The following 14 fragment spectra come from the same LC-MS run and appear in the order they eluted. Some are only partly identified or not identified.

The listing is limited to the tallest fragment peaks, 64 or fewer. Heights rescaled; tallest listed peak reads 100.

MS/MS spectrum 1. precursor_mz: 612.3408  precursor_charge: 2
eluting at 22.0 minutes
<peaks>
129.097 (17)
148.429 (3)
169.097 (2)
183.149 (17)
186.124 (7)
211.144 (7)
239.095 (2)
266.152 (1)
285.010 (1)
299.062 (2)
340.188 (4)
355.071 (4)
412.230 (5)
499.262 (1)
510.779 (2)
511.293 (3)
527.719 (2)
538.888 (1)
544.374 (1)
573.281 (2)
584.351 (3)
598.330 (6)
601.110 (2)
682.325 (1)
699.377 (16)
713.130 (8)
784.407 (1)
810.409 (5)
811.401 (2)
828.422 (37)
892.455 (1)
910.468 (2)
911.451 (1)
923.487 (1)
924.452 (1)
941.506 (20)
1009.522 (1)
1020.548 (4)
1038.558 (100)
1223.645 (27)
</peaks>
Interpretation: GKPIETSVAH(+57.02)K
Probability correct: 65%
Other contenders: GKPIETSVAHK(+57.02), 5%
The doubt is over which residue is modified.
Annotated peaks, assuming the first: 412.230 is y3, 511.293 is y4, 598.330 is y5, 699.377 is y6, 828.422 is y7, 941.506 is y8, 1038.558 is y9, 186.124 is b2, 810.409 is y7-18, 811.401 is y7-17, 923.487 is y8-18, 1020.548 is y9-18, 510.779 is y9-18(2+), 169.097 is b2-17, 266.152 is b3-17, 183.149 is int(PI-28), 211.144 is int(PI), 340.188 is int(PIE)

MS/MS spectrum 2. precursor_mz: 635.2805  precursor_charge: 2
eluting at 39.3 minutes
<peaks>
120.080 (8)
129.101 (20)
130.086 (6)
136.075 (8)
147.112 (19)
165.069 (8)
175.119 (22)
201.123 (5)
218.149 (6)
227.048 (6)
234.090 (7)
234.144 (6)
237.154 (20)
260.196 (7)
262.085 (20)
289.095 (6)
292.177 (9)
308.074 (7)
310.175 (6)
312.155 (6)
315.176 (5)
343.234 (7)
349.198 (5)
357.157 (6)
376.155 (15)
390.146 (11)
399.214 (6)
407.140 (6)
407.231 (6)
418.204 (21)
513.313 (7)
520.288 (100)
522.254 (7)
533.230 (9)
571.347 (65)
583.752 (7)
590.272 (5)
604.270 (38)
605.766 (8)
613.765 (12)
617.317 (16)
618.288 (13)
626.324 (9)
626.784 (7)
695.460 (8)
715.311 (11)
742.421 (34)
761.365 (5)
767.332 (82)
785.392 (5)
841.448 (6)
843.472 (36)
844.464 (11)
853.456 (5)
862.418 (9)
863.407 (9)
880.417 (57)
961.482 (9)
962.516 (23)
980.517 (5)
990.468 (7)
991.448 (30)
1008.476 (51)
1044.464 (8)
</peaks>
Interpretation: M(+15.99)C(+57.02)VTGEVEEAK at M+1
Probability correct: 75%
Annotated peaks: 147.112 is y1, 218.149 is y2, 761.365 is y7, 862.418 is y8, 961.482 is y9, 308.074 is b2, 407.140 is b3, 129.101 is y1-18, 130.086 is y1-17, 201.123 is y2-17

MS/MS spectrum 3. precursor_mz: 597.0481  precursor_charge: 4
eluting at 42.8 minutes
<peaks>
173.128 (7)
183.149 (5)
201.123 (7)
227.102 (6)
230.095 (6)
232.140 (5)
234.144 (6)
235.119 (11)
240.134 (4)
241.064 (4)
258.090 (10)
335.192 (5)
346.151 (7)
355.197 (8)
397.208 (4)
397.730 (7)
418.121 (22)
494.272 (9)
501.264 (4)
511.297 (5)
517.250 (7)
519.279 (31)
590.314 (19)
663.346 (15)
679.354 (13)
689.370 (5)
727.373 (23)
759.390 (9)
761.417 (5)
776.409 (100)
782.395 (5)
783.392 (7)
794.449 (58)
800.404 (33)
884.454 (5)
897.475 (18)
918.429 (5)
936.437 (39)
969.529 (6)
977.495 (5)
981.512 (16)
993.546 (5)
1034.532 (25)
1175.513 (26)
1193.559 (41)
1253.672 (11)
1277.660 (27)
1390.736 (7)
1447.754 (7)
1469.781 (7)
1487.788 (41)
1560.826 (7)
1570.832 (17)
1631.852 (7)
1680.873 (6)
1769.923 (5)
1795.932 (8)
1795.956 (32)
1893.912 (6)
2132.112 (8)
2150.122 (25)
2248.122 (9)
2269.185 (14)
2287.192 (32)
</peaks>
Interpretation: HPEKPQT(+79.97)PISGVHGLHAPSTSK
Probability correct: 85%
Precursor error: -0.2 ppm | Residues the ladder does not order: E3-K4, P5-T7, S10-V12, G14-L15, P18-S19, S21-K22
Annotated peaks: 234.144 is y2, 335.192 is y3, 519.279 is y5, 590.314 is y6, 727.373 is y7, 897.475 is y9, 1034.532 is y10, 1277.660 is y13, 1390.736 is y14, 1487.788 is y15, 1893.912 is y18, 2248.122 is y21, 235.119 is b2, 501.264 is y5-18, 1469.781 is y15-18, 1570.832 is y16-98, 1795.956 is y18-98, 2150.122 is y21-98, 346.151 is b3-18, 800.404 is b7-98, 1253.672 is b12-98, 1447.754 is b14-98, 1560.826 is b15-98, 173.128 is int(IS-28), 201.123 is int(IS), 227.102 is int(PE), 355.197 is int(PEK)

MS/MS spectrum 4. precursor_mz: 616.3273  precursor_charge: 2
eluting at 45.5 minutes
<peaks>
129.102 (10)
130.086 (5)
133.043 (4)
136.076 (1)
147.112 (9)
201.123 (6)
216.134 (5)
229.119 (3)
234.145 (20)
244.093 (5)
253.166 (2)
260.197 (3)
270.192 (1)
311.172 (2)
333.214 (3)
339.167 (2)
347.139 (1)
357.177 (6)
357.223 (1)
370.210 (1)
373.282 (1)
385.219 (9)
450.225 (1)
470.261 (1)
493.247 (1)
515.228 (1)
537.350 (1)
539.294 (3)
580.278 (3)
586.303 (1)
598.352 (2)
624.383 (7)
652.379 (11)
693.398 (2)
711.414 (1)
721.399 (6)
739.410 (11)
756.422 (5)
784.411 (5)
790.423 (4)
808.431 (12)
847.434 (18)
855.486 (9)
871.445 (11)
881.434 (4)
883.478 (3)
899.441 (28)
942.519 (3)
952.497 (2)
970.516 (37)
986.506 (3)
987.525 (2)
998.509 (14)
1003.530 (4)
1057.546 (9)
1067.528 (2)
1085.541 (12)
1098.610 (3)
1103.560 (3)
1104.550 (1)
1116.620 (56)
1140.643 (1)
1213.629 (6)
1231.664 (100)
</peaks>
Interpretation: DIRPGISC(+57.02)VSK
Probability correct: 99%
Precursor error: +0.8 ppm | Residues the ladder does not order: P4-G5
Annotated peaks: 147.112 is y1, 234.145 is y2, 333.214 is y3, 493.247 is y4, 580.278 is y5, 847.434 is y8, 1003.530 is y9, 1116.620 is y10, 229.119 is b2, 385.219 is b3, 539.294 is b5, 652.379 is b6, 739.410 is b7, 370.210 is b7(2+), 899.441 is b8, 450.225 is b8(2+), 998.509 is b9, 1085.541 is b10, 129.102 is y1-18, 130.086 is y1-17, 216.134 is y2-18, 986.506 is y9-17, 1098.610 is y10-18, 721.399 is b7-18, 881.434 is b8-18, 1067.528 is b10-18, 201.123 is a2, 357.223 is a3, 624.383 is a6, 711.414 is a7, 871.445 is a8, 970.516 is a9, 1057.546 is a10, 270.192 is int(IR), 347.139 is int(SC(+57.02)V), 515.228 is int(PGISC(+57.02)), 133.043 is imm. C(cam)

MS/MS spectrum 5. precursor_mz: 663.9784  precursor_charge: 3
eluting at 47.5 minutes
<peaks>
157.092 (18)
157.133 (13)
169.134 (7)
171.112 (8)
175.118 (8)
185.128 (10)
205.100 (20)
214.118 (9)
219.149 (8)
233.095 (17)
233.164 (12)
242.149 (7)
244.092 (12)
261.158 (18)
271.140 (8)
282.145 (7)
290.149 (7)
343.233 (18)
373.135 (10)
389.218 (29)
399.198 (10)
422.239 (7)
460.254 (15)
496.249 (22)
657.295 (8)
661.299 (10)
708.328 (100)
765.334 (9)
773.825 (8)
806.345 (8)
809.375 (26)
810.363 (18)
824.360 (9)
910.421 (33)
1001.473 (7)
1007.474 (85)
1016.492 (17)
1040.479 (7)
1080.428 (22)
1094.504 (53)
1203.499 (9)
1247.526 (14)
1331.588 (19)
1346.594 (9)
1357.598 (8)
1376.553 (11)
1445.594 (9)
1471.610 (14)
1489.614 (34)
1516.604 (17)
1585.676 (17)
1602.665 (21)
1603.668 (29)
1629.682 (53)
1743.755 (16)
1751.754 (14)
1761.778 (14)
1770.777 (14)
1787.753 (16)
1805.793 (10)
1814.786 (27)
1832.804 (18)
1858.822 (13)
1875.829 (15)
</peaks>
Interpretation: no confident match

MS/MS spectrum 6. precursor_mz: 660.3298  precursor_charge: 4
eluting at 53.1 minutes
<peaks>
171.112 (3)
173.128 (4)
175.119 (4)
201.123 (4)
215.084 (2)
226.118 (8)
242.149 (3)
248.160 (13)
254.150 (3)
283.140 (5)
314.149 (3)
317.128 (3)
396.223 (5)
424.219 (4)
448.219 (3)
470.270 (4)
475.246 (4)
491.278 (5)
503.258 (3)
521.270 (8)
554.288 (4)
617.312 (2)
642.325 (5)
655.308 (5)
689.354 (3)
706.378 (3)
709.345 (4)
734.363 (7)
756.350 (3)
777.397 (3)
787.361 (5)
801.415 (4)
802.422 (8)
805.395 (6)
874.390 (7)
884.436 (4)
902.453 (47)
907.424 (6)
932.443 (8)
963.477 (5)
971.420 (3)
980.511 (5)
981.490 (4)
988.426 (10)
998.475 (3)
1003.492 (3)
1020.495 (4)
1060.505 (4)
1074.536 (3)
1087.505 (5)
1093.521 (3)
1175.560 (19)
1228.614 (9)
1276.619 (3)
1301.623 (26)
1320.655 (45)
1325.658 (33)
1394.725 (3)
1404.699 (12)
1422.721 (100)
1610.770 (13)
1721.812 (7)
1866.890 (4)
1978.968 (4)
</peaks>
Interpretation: unassigned

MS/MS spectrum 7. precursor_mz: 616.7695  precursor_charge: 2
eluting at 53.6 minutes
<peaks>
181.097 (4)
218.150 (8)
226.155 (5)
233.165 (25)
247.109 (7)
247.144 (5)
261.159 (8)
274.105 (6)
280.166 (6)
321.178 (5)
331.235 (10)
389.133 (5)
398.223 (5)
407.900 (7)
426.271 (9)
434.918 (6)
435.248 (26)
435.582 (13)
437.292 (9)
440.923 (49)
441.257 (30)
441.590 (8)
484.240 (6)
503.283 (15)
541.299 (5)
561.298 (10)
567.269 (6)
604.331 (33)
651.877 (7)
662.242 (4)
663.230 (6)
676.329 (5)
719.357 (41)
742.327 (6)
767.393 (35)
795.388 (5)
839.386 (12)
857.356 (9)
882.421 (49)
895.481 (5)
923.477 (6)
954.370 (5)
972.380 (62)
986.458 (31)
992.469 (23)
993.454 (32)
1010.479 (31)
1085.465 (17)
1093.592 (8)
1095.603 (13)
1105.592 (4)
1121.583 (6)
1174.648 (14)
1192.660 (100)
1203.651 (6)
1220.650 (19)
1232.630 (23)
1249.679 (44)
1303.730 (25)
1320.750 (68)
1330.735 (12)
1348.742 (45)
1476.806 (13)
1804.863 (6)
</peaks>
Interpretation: FLDDEEYSSK
Probability correct: 90%
Precursor error: -0.0 ppm | Residues the ladder does not order: S8-K10
Annotated peaks: 321.178 is y3, 484.240 is y4, 742.327 is y6, 857.356 is y7, 972.380 is y8, 1085.465 is y9, 261.159 is b2, 954.370 is y8-18, 233.165 is a2

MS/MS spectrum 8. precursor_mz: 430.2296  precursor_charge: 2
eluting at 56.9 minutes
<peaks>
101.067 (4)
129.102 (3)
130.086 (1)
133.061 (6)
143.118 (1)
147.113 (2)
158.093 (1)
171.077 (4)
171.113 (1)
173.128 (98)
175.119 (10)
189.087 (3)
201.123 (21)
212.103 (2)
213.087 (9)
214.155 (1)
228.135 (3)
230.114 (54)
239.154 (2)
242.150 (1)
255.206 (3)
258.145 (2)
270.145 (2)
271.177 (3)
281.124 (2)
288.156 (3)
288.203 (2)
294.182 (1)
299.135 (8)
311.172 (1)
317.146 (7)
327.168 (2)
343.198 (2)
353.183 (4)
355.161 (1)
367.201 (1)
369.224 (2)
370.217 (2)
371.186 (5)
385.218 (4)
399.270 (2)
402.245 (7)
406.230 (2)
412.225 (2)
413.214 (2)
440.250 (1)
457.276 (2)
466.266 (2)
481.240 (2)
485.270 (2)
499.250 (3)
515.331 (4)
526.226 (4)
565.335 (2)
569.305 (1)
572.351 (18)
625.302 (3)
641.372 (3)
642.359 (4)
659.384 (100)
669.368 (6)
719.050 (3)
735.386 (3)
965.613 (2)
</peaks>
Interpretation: SLSTQIPN
Probability correct: 95%
Precursor error: -0.1 ppm | Termini: one end was not made by the enzyme | Residues the ladder does not order: S1-L2, T4-Q5
Annotated peaks: 133.061 is y1, 230.114 is y2, 343.198 is y3, 201.123 is b2, 288.156 is b3, 212.103 is y2-18, 213.087 is y2-17, 270.145 is b3-18, 499.250 is b5-18, 173.128 is a2, 171.077 is int(ST-18), 189.087 is int(ST), 214.155 is int(QI-28), 242.150 is int(QI), 299.135 is int(STQ-18), 317.146 is int(STQ), 440.250 is int(TQIP)

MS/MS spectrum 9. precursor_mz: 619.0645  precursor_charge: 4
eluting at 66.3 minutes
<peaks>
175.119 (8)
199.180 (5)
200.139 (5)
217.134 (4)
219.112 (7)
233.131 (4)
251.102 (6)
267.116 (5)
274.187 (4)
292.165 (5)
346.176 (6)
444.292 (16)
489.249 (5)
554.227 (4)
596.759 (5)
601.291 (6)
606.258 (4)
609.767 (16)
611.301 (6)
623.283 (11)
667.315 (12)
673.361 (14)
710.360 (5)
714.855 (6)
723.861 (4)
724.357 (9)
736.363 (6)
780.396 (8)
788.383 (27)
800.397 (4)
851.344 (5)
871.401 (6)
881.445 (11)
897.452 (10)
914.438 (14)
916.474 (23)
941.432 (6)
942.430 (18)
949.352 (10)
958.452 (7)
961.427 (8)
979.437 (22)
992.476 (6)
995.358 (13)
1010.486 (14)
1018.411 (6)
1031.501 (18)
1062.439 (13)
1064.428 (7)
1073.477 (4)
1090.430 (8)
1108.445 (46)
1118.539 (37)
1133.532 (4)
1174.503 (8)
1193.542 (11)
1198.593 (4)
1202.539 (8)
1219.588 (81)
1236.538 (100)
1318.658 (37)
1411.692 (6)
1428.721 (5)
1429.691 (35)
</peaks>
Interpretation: YKPFTYNIQLNSDKDSDAVVR
Probability correct: 90%
Precursor error: +0.2 ppm | Termini: one end was not made by the enzyme | Residues the ladder does not order: Y1-K2, P3-Y6, L10-D17, A18-V19
Annotated peaks: 175.119 is y1, 274.187 is y2, 444.292 is y4, 1318.658 is y12, 723.861 is y13(2+), 780.396 is y14(2+), 292.165 is b2, 800.397 is b6, 914.438 is b7, 1429.691 is y13-17, 714.855 is y13-18(2+)

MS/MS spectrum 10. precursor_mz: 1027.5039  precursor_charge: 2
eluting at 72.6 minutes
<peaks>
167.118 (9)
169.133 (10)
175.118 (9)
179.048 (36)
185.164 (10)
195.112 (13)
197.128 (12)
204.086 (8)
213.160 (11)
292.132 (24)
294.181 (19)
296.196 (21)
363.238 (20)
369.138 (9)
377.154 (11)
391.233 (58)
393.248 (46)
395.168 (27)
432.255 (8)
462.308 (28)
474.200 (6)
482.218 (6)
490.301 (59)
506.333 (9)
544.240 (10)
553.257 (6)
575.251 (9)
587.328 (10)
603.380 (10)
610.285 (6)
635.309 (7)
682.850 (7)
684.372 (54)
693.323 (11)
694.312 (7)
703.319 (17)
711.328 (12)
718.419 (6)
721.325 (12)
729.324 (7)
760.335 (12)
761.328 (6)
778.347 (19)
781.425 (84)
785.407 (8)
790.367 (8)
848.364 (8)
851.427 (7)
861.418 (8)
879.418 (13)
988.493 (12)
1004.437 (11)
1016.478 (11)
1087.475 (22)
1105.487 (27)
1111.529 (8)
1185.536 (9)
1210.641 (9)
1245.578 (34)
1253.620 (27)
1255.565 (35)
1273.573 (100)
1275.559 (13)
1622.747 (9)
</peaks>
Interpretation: EQHPTQGPETPAPPPVVIC(+57.02)
Probability correct: 99%
Precursor error: -0.3 ppm | Termini: one end was not made by the enzyme | Residues the ladder does not order: E1-H3, P4-Q6, P8-E9, P11-A12, P15-V17
Annotated peaks: 179.048 is y1, 292.132 is y2, 587.328 is y5, 684.372 is y6, 781.425 is y7, 395.168 is b3, 721.325 is b6, 778.347 is b7, 1004.437 is b9, 1105.487 is b10, 1273.573 is b12, 377.154 is b3-18, 575.251 is b5-18, 703.319 is b6-18, 760.335 is b7-18, 761.328 is b7-17, 1087.475 is b10-18, 544.240 is b10-18(2+), 1255.565 is b12-18, 1245.578 is a12, 167.118 is int(PP-28), 169.133 is int(PV-28), 185.164 is int(VI-28), 195.112 is int(PP), 197.128 is int(PV), 213.160 is int(VI), 294.181 is int(PPV), 296.196 is int(PVV), 391.233 is int(PPPV), 393.248 is int(PPVV), 490.301 is int(PPPVV), 506.333 is int(PPVVI), 610.285 is int(PTQGPE)

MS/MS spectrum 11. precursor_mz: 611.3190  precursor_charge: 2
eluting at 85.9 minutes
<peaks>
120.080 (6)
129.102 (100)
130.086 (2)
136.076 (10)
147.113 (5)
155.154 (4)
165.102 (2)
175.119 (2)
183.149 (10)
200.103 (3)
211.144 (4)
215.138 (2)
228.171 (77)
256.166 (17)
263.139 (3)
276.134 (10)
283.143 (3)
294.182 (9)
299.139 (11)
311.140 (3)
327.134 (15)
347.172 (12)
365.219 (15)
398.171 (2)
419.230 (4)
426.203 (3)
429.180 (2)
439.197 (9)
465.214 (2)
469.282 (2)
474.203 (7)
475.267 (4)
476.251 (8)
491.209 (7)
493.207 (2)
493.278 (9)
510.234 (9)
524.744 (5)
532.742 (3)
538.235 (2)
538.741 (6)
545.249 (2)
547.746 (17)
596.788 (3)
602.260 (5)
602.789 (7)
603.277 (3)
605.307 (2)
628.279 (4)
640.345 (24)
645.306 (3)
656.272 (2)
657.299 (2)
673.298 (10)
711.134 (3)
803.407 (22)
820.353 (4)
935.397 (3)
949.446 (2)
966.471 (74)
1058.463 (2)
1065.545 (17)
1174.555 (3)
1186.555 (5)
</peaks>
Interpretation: (+57.02)-VVYYFQAFK
Probability correct: 85%
Precursor error: +0.4 ppm | Residues the ladder does not order: none
Annotated peaks: 147.113 is y1, 294.182 is y2, 365.219 is y3, 493.278 is y4, 640.345 is y5, 803.407 is y6, 966.471 is y7, 1065.545 is y8, 256.166 is b2, 419.230 is b3, 130.086 is y1-17, 475.267 is y4-18, 476.251 is y4-17, 949.446 is y7-17, 129.102 is a1, 228.171 is a2, 200.103 is int(QA), 263.139 is int(VY), 276.134 is int(FQ), 283.143 is int(YF-28), 299.139 is int(YY-28), 311.140 is int(YF), 327.134 is int(YY), 347.172 is int(FQA), 426.203 is int(VYY), 439.197 is int(YFQ), 474.203 is int(YYF), 510.234 is int(YFQA), 602.260 is int(YYFQ), 120.080 is imm. F, 136.076 is imm. Y

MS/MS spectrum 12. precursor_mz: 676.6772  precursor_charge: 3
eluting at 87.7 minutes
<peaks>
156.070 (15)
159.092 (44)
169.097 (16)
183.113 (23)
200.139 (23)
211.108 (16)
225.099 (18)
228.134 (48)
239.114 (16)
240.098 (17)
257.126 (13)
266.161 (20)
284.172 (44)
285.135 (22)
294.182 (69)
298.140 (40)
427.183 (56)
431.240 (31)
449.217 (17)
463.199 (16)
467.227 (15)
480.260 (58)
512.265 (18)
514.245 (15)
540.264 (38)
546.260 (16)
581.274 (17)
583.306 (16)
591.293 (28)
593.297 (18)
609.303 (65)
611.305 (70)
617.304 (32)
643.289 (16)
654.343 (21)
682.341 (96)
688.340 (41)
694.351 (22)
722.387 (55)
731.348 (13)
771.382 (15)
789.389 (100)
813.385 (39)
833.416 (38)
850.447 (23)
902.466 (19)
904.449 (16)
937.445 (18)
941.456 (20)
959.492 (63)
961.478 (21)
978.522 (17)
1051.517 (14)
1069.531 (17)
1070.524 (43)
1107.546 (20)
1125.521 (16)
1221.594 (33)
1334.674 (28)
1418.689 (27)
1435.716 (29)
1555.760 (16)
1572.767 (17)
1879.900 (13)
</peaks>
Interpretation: INLN(+0.98)HTLNEQQIEWFK
Probability correct: 95%
Precursor error: -0.7 ppm | Residues the ladder does not order: I1-N2, L3-N4, E9-Q10
Annotated peaks: 294.182 is y2, 480.260 is y3, 609.303 is y4, 722.387 is y5, 850.447 is y6, 1107.546 is y8, 1221.594 is y9, 611.305 is y9(2+), 1334.674 is y10, 1435.716 is y11, 1572.767 is y12, 228.134 is b2, 593.297 is b5, 694.351 is b6, 941.456 is b15(2+), 591.293 is y4-18, 833.416 is y6-17, 961.478 is y7-17, 1418.689 is y11-17, 1555.760 is y12-17, 211.108 is b2-17, 904.449 is b8-17, 581.274 is b10-17(2+), 200.139 is a2, 239.114 is int(HT), 257.126 is int(QQ), 463.199 is int(EWF), 467.227 is int(LN(+0.98)HT), 159.092 is imm. W

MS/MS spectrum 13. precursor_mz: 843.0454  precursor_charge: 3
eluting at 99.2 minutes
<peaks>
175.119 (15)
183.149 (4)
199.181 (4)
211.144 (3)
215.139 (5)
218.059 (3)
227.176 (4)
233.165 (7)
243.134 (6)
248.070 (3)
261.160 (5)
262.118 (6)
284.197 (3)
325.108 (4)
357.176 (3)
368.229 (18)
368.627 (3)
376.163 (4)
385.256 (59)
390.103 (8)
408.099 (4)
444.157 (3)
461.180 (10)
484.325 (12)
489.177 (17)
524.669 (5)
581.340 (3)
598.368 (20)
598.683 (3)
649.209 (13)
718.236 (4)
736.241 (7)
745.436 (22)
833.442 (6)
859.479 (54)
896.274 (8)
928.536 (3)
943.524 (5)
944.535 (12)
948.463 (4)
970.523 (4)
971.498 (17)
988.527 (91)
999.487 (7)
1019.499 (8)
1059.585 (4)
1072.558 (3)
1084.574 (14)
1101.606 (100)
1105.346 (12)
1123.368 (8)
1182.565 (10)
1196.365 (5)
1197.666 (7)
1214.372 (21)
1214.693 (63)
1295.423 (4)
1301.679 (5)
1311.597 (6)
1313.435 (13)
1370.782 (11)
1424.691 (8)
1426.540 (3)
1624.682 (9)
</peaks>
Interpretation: C(+57.02)GN(+0.98)GVC(+57.02)SC(+57.02)C(+57.02)TGVILENFNVPIR
Probability correct: 95%
Precursor error: +0.8 ppm | Residues the ladder does not order: C1-G2, N3-V5, C9-T10, P20-I21
Annotated peaks: 175.119 is y1, 385.256 is y3, 484.325 is y4, 598.368 is y5, 745.436 is y6, 859.479 is y7, 988.527 is y8, 1101.606 is y9, 1214.693 is y10, 1370.782 is y12, 218.059 is b2, 489.177 is b5, 649.209 is b6, 736.241 is b7, 896.274 is b8, 1214.372 is b11, 1313.435 is b12, 368.229 is y3-17, 581.340 is y5-17, 971.498 is y8-17, 1084.574 is y9-17, 1197.666 is y10-17, 718.236 is b7-18, 1196.365 is b11-18, 1295.423 is b12-18, 461.180 is a5, 183.149 is int(PI-28), 199.181 is int(IL-28), 211.144 is int(PI), 215.139 is int(LE-28), 227.176 is int(IL), 243.134 is int(LE), 248.070 is int(C(+57.02)S), 262.118 is int(NF), 357.176 is int(LEN), 376.163 is int(NFN), 408.099 is int(C(+57.02)SC(+57.02))

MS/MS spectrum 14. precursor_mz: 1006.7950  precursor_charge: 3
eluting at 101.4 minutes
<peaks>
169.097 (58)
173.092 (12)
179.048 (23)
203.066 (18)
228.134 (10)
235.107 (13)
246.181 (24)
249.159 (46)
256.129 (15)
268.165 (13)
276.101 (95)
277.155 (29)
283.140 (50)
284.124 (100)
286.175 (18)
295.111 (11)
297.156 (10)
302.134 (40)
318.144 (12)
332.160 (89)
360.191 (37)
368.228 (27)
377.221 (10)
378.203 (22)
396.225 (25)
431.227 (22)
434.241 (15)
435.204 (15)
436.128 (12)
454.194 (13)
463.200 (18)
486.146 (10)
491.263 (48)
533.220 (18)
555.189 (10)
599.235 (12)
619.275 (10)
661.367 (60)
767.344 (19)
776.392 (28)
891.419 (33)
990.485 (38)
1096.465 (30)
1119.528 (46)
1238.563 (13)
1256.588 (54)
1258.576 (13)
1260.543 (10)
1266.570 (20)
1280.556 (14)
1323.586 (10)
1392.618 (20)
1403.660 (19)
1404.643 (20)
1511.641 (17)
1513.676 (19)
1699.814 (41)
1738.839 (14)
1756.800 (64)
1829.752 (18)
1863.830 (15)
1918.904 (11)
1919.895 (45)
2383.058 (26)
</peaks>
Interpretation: N(+0.98)SVFSTPAYMYGPAQFHEVDDGIGGMVK
Probability correct: 90%
Precursor error: +1.9 ppm | Residues the ladder does not order: N1-S2, F4-M10, P13-Q15, G22-I23, V27-K28
Annotated peaks: 246.181 is y2, 377.221 is y3, 434.241 is y4, 491.263 is y5, 661.367 is y7, 776.392 is y8, 891.419 is y9, 990.485 is y10, 1119.528 is y11, 1256.588 is y12, 1403.660 is y13, 1699.814 is y16, 1756.800 is y17, 1919.895 is y18, 203.066 is b2, 302.134 is b3, 360.191 is y3-17, 1238.563 is y12-18, 1738.839 is y17-18, 284.124 is b3-18, 619.275 is b6-18, 169.097 is int(PA), 228.134 is int(GIG), 235.107 is int(FS), 295.111 is int(YM), 297.156 is int(PAQ), 318.144 is int(YGP), 332.160 is int(PAY), 463.200 is int(PAYM)

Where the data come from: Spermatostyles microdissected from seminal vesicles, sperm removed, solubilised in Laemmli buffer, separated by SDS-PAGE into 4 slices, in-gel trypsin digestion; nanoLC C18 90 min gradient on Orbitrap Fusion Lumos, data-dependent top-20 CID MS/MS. The sample: organism: Cuerna striata; material: spermatostyles (pooled from several males); extract: SDS-PAGE gel slice, in-gel tryptic digest; fraction: gel slice 3. The peptides result from digestion with trypsin. Acquisition was done on Orbitrap Fusion Lumos.